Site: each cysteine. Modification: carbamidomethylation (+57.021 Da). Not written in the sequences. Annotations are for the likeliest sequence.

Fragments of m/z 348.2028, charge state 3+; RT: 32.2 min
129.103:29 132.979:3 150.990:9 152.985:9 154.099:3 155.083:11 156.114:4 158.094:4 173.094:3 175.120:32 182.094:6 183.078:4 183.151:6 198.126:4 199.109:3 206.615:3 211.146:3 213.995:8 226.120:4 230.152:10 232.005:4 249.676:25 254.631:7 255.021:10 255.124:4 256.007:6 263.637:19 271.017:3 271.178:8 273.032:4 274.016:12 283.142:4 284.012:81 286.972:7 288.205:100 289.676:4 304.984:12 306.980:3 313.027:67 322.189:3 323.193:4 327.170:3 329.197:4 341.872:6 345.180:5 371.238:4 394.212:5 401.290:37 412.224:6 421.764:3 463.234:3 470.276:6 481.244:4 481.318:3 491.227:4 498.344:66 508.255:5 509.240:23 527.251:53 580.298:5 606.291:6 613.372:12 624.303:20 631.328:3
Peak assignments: y1 at 175.120, y2 at 288.205, y3 at 401.290, y4 at 498.344, y4(2+) at 249.676, y5 at 613.372, y6(2+) at 371.238, y7(2+) at 421.764, y1-NH3 at 158.094, y2-NH3 at 271.178, y4-NH3 at 481.318, b2-H2O at 183.078, b4-H2O at 412.224, b4-H2O(2+) at 206.615, b5-H2O at 527.251, b6-H2O at 624.303, a2 at 173.094, internal-PL-CO at 183.151, internal-PL at 211.146, internal-TK at 230.152, internal-TKD-H2O at 327.170, internal-TKD at 345.180
Proposed peptide: Q[+0.9840]ATKDPLLR
Confidence: 95%
Other candidates: none
Modified residues: deamidation on Q1 | Precursor mass error: +4.5 ppm | Bond coverage: 7 of 8 | Protein: Tastin (TROAP, Q12815) | Measured neutral mass: 1041.587 Da

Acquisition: The sample was taken from Homo sapiens. The digestion used trypsin. Fragmentation: HCD.